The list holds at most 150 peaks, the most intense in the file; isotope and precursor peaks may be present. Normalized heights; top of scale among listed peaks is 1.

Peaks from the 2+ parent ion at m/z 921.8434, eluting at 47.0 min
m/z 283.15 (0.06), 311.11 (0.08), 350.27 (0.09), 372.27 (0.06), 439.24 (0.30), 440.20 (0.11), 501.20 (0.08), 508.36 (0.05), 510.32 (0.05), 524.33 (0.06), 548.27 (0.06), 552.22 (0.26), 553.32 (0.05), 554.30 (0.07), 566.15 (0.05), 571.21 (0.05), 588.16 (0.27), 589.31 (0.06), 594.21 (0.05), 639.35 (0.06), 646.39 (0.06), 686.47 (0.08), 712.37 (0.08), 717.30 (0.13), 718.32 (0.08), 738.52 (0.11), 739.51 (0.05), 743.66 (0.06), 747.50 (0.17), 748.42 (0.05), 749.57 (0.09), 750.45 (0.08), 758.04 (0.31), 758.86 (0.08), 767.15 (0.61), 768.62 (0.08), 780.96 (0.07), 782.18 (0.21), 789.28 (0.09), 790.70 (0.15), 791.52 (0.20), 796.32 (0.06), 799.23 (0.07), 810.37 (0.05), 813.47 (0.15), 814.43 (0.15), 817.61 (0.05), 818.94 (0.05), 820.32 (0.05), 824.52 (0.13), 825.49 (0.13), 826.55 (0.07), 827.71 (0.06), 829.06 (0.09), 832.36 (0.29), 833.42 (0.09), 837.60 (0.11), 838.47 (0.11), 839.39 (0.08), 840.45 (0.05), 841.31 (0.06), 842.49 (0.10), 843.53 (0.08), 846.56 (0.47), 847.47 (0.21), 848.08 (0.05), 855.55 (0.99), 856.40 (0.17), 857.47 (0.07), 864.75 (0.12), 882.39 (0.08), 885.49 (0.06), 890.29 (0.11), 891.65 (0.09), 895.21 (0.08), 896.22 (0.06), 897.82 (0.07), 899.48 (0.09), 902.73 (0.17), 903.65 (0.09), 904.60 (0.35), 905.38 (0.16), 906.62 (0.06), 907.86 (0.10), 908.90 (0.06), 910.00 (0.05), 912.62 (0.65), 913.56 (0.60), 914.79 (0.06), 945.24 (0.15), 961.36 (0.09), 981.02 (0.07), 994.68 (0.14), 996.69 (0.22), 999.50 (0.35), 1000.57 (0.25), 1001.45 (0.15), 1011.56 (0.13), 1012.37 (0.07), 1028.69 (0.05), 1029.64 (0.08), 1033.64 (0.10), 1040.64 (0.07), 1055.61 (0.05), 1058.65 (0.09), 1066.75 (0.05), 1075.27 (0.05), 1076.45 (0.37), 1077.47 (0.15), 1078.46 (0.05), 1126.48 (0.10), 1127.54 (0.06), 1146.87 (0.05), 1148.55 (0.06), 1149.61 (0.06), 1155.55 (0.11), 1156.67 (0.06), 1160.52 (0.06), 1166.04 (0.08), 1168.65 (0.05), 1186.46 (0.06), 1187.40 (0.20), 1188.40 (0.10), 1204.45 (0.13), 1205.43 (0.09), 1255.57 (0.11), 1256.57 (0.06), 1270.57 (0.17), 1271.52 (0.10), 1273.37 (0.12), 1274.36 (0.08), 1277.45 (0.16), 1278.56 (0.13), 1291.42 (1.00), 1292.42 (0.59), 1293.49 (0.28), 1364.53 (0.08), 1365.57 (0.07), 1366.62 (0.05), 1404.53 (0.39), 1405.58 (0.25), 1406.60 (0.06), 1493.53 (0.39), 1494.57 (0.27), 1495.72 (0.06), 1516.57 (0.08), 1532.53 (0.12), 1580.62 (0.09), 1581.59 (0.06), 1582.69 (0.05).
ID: YFQISQDEDESESED and a sodium ion in place of a proton (+21.982 Da), position not fixed by the fragments [0.90]
Source protein: Ribosomal protein eL22-like (RPL22L1, Q6P5R6)
Protein positions: 108-122
Organism: Homo sapiens
Measured neutral mass: 1841.672 Da
Assignments:
283.15  a2
311.11  b2
350.27  y3
439.24  b3
440.20  b3 M+1
501.20  y4
524.33  a4
552.22  b4
553.32  b4 M+1
588.16  y5
589.31  y5 M+1
639.35  b5
717.30  y6
718.32  y6 M+1
767.15  b6
832.36  y7
833.42  y7 M+1
882.39  b7
912.62  precursor-H2O²⁺
961.36  y8
1011.56  b8
1012.37  b8 M+1
1076.45  y9
1077.47  y9 M+1
1126.48  b9
1127.54  b9 M+1
1186.46  y10-H2O
1187.40  y10-NH3
1188.40  y10-NH3 M+1
1204.45  y10
1205.43  y10 M+1
1255.57  b10
1256.57  b10 M+1
1273.37  y11-H2O
1291.42  y11
1292.42  y11 M+1
1404.53  y12
1405.58  y12 M+1
1493.53  b12
1494.57  b12 M+1
1532.53  y13
1580.62  b13
1581.59  b13 M+1

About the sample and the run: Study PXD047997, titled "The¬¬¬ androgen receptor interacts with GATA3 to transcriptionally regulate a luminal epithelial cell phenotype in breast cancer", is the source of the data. The biological source of the sample is Homo sapiens. Sample details: material: breast cancer cell line chromatin; extract: chromatin immunoprecipitation (RIME). Protein digestion was performed with trypsin. Instrument used: LTQ Orbitrap Velos. Fragmentation used: CID. MS2 resolution: low (0.5 m/z tolerance).